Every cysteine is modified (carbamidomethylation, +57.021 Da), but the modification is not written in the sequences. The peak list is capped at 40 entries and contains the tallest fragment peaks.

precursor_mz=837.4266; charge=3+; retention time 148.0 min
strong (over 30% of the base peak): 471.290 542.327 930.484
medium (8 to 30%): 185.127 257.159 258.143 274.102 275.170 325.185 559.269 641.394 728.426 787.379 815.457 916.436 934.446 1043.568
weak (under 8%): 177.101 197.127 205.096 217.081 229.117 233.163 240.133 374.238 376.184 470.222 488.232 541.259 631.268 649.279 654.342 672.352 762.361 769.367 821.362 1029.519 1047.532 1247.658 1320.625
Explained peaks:
- y2 +QK, 275.170
- y3 +V, 374.238
- y4 +P, 471.290
- y5 +A, 542.327
- y6 +V, 641.394
- y7 +S, 728.426
- y8 +S, 815.457
- y9 +D, 930.484
- y10 +L, 1043.568
- y12 +GF, 1247.658
- b2 +IA, 185.127
- b5 +TSD, 488.232
- b6 +A, 559.269
- b7 +L, 672.352
- b8 +D, 787.379
- b9 +F, 934.446
- b10 +L, 1047.532
- b13 +SEG, 1320.625
- y2-H2O, 257.159
- y2-NH3, 258.143
- b5-H2O, 470.222
- b6-H2O, 541.259
- b7-H2O, 654.342
- b8-H2O, 769.367
- b9-H2O, 916.436
- b10-H2O, 1029.519
- int(GF-CO), 177.101
- int(PV), 197.127
- int(GF), 205.096
- int(SE), 217.081
- int(LD), 229.117
- int(SDA), 274.102
- int(PVQ), 325.185
- int(LDF), 376.184
What it could be:
  IATSDALDFLSEGFLDSSVAPVQK	99%
Chemical formula: C112H176N26O39
Share of listed intensity explained: 94%
Backbone bonds with an ion: 18 of 23
Protein: Calpastatin (cast, A0A671UB59)
Protein's organism: Sparus aurata
Observed mass: 2509.258 Da
Stretches of unproven order: I1-A2, T3-D5, S11-E12, Q23-K24

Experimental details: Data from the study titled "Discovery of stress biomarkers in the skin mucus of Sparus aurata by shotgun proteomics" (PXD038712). Sample source (organism): Sparus aurata. The sample: material: skin mucus; treatment: hypoxia. Proteins were proteolysed with trypsin. What were the spectra measured on? Q Exactive.